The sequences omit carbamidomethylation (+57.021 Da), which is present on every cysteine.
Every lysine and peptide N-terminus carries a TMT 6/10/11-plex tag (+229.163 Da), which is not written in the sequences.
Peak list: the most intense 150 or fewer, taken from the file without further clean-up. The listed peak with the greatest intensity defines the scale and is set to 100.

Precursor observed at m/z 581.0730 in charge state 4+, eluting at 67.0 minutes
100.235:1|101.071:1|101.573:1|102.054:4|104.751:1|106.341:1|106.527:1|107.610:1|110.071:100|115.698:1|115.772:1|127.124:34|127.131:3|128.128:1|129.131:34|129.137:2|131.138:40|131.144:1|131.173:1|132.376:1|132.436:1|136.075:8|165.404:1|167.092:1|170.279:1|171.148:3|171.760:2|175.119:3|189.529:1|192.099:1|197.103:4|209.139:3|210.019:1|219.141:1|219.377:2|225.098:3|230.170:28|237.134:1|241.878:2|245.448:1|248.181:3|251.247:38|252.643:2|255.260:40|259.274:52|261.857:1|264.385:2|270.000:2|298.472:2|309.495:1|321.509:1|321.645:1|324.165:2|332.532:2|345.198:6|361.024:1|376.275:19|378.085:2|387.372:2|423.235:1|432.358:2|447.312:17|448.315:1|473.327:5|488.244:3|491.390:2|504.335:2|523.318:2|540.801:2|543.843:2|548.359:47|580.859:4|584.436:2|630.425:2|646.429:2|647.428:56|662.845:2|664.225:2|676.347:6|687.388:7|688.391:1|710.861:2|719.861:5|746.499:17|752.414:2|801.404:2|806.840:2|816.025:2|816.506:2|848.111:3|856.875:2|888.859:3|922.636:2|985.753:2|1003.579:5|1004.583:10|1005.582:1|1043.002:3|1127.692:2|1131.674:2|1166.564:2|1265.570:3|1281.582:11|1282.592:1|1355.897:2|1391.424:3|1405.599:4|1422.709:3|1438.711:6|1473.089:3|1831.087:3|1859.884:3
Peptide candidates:
1) DKNEYNESHVVTAK	almost certain
Modifications: only the fixed ones | Precursor error: -0.1 ppm | Share of listed intensity explained: 60%
Peaks accounted for: {"102.054": "E immonium", "110.071": "H immonium", "127.124": "reporter ion", "127.131": "reporter ion", "128.128": "reporter ion", "129.131": "reporter ion", "129.137": "reporter ion", "131.138": "reporter ion", "131.144": "reporter ion", "136.075": "Y immonium", "197.103": "internal SH-CO", "209.139": "internal HV-CO", "225.098": "internal SH", "230.170": "tag ion", "237.134": "internal HV", "324.165": "internal SHV", "345.198": "b1", "376.275": "y1", "423.235": "internal SHVV", "447.312": "y2", "448.315": "y2 isotope", "548.359": "y3", "647.428": "y4", "676.347": "b7++", "710.861": "b8-H2O++", "719.861": "b8++", "746.499": "y5", "801.404": "y12-H2O++", "816.506": "b3", "1438.711": "b8"}

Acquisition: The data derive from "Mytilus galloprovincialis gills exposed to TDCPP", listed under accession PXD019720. The sample was taken from Mytilus galloprovincialis. Sample conditions: run type: fraction series; material: gills; mixed conditions: control, solvent control (acetone) and TDCPP 10 µg/L at 7 and 28 days; extract: high pH reversed-phase peptide fraction; fraction: fraction 4. Digest: trypsin. Recorded on LTQ Orbitrap Elite.